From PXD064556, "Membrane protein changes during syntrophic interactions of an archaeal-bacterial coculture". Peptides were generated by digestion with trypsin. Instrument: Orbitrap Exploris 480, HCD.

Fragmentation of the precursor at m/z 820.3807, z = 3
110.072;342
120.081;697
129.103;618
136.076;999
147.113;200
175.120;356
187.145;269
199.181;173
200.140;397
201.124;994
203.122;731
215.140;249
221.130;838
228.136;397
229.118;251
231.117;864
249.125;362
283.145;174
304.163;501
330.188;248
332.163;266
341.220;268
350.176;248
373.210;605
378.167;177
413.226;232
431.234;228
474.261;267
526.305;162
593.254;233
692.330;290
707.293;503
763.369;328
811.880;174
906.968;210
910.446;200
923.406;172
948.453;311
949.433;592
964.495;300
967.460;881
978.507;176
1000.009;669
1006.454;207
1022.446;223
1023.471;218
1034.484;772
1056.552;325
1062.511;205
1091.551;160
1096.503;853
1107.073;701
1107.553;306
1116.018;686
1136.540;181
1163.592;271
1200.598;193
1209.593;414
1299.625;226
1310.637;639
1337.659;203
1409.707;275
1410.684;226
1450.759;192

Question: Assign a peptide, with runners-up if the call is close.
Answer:
* DLYGDTWRENFLELNSSDER (confidence 0.99)

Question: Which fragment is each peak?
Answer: imm. F at 120.081, imm. Y at 136.076, y(1) at 175.120, a(2) at 201.124, b(2) at 229.118, y(2) at 304.163, y(5) at 593.254, y(6) at 707.293, y(15)(2+) at 948.453, y(8) at 949.433, y(17)(2+) at 1034.484, y(9) at 1062.511, y(18)(2+) at 1116.018, y(10) at 1209.593